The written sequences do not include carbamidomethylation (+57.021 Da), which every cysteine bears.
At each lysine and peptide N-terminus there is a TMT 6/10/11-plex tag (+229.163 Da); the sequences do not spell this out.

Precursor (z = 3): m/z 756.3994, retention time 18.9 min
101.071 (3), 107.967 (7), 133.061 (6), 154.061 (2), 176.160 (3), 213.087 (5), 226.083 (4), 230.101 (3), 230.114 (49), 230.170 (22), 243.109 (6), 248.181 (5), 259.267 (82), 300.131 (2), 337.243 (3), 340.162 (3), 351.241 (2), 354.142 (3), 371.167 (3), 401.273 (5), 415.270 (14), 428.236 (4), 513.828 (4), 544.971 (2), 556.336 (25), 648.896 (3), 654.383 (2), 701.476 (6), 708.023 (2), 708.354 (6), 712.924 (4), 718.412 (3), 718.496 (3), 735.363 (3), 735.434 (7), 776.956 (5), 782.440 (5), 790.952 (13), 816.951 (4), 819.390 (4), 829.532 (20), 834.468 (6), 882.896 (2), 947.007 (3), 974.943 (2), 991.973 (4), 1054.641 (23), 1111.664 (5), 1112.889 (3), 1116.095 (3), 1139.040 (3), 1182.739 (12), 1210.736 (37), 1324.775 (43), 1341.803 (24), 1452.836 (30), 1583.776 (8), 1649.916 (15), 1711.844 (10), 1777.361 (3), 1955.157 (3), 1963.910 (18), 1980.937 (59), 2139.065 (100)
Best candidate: NKQPQGVNQQSAGNQPN (firm, 99%)
Error: -2.5 ppm | Backbone bonds with an ion: 11 of 16 | From protein: Translation initiation factor IF-2 (infB, P17889) | Species: Bacillus subtilis | Precursor neutral mass: 2266.176 Da | Cleavage: one end was not made by the enzyme | Residues whose order the peaks leave open: N1-K2, P4-Q5, A12-Q15
Ion assignments: y(2) (230.114); b(8) (1324.775); b(7) (1210.736); b(9) (1452.836); b(6)(2+) (556.336); b(5) (1054.641); intact tag (230.170); b(3) (829.532); b(11)-H2O (1649.916); b(3)(2+) (415.270); b(10)(2+) (790.952); a(7) (1182.739); y(1) (133.061); b(11)(2+) (834.468); b(2) (701.476); int. NQ (243.109); y(2)-NH3 (213.087); b(6) (1111.664); b(10)-NH3(2+) (782.440); immonium Q (101.071); y(3)-H2O (340.162); b(9)-NH3(2+) (718.412); int. NQQ (371.167); b(14)-NH3(2+) (947.007); b(2)(2+) (351.241); b(8)-NH3(2+) (654.383); int. GNQ (300.131)

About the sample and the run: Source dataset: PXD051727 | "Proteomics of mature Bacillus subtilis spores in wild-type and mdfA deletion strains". The sample analysed here came from Bacillus subtilis PY79. Sample conditions: strain: PY79; material: mature spores; extract: high pH reversed-phase peptide fraction; fraction: 4. Proteolysis was carried out with trypsin. The peptides were measured on Orbitrap Fusion.